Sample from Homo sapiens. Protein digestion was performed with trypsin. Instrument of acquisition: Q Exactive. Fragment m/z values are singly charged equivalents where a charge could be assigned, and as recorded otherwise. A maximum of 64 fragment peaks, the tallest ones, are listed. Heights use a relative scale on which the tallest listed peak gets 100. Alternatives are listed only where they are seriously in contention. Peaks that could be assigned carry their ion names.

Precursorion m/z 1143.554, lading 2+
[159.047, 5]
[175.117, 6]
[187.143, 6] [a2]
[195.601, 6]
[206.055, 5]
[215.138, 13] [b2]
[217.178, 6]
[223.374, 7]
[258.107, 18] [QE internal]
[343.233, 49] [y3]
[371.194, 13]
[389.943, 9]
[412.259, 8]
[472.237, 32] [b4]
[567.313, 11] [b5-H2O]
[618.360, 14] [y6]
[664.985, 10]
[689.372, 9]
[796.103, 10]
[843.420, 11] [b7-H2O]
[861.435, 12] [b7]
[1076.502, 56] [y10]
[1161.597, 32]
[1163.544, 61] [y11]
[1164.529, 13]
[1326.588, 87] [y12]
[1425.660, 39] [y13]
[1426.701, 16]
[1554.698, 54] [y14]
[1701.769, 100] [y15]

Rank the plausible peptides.
TIQELFEVYSPMDDAGFPVK, near certain

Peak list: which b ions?
b2, b4 and b7.

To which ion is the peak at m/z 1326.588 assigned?
What appears at m/z 1326.588 is y12, namely the last 12 residues (YSPMDDAGFPVK), charge 1+.

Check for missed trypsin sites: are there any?
Zero.

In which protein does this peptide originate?
E1A-binding protein p400 (EP400, Q96L91), residues 2059 to 2078.